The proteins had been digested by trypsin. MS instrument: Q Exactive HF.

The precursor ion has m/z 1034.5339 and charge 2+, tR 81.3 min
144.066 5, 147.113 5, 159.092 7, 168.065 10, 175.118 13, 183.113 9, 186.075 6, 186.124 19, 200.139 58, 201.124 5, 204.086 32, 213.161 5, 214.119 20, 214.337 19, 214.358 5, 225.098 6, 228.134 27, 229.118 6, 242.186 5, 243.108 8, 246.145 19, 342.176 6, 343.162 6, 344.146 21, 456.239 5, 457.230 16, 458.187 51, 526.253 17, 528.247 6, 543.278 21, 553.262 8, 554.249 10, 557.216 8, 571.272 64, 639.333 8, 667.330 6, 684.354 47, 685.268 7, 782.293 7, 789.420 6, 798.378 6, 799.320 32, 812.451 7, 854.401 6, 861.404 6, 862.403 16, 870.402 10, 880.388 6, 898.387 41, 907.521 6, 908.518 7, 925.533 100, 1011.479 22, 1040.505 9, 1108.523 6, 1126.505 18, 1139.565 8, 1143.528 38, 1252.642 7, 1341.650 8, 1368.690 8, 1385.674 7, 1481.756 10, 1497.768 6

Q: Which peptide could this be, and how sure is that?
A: NIDDLIKIPDGTGEQNVLN - 0.99

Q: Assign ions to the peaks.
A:
b8 925.533
b5 571.272
a2 200.139
b4 458.187
b6 684.354
y11 1143.528
b2 228.134
a5 543.278
int(IDD) 344.146
int(NV) 214.119
int(NV-CO) 186.124
y2 246.145
y11-NH3 1126.505
int(IDDL) 457.230
b5-NH3 554.249
b14 1481.756
int(QN) 243.108
b12-H2O++ 639.333
b5-H2O 553.262
int(PDGTGE) 557.216
b8-NH3 908.518
b7 812.451
b8-H2O 907.521
b3 343.162
y2-NH3 229.118
b6-NH3 667.330
int(QNV) 342.176
int(VL) 213.161
int(IK) 242.186

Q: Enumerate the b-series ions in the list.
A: b2, b3, b4, b5, b6, b7, b8 and b14.